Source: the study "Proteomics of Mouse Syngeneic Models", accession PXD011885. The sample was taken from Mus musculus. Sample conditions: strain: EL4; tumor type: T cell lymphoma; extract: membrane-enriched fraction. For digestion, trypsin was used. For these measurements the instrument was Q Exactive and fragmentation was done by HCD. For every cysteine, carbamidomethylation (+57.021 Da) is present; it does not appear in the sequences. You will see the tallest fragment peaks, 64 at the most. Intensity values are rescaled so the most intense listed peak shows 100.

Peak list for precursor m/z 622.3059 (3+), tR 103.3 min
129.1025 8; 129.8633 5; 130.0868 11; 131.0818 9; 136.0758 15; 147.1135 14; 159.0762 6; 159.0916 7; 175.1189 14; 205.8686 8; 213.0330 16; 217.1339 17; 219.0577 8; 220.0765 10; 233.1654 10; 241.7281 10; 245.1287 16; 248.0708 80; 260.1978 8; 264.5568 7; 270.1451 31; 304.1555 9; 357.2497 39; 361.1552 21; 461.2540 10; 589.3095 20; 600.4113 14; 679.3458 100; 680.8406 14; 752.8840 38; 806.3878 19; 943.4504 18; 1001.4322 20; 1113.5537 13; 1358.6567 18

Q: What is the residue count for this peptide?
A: Residues: 16.

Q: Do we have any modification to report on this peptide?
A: No.

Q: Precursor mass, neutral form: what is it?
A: Applying (m/z − 1.00728) × 3 yields 1863.896 Da.

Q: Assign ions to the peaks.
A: y(1)-H2O 129.10, y(1)-NH3 130.09, TG-CO internal 131.08, y(1) 147.11, TG internal 159.08, FP-CO internal 217.13, a(2) 220.08, FP internal 245.13, b(2) 248.07, y(2) 260.20, y(3) 357.25, b(3) 361.16, y(12)++ 679.35, y(13)++ 752.88, y(7) 806.39, y(8) 943.45, y(10) 1113.55

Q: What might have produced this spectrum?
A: SCLFPFGLHCTGMPIK
Certainty: 99%
Alternative assignments: nothing close

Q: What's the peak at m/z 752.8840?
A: At m/z 752.8840 the ion is y(13)++, which denotes the last 13 residues (FPFGLHCTGMPIK), charge 2+.

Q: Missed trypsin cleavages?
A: None.

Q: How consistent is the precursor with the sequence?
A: The computed m/z is 622.3017; the error is therefore +6.7 ppm.